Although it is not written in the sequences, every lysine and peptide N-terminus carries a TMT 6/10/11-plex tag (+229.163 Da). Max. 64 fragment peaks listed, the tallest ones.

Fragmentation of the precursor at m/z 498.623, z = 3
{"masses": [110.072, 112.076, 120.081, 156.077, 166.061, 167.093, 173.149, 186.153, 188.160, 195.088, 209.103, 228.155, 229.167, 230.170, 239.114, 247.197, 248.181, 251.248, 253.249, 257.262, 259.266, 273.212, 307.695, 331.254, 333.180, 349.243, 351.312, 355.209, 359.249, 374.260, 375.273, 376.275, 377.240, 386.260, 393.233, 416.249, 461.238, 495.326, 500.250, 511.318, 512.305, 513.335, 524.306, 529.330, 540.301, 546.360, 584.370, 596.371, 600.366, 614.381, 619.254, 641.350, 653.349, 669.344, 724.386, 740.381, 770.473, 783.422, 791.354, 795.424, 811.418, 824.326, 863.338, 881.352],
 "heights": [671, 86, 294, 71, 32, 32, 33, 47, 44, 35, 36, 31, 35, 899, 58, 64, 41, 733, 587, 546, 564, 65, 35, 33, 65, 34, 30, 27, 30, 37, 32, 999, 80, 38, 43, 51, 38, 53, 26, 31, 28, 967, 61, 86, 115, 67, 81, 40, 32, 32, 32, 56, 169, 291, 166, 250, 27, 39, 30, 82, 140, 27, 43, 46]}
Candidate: FFEAAVAH[+15.9949]K
Confidence: 40%
Neutral mass: 1492.847 Da
Interpreted peaks: immonium H (110.072), immonium F (120.081), whole tag (230.170), a1+ (349.243), y1-NH3+ (359.249), y1+ (376.275), b1+ (377.240), y2-H2O+ (511.318), y2-NH3+ (512.305), b2+ (524.306), y2+ (529.330), y3+ (600.366), b3+ (653.349), b4+ (724.386), y5+ (770.473), b5+ (795.424)

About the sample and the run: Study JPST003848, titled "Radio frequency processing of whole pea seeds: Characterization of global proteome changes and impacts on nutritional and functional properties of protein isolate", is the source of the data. The sample comes from Lathyrus oleraceus subsp. oleraceus. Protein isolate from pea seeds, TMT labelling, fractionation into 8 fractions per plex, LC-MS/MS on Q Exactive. Recorded for this sample: material: seed protein isolate. Enzymatic digestion was performed using trypsin. The instrument used was Q Exactive.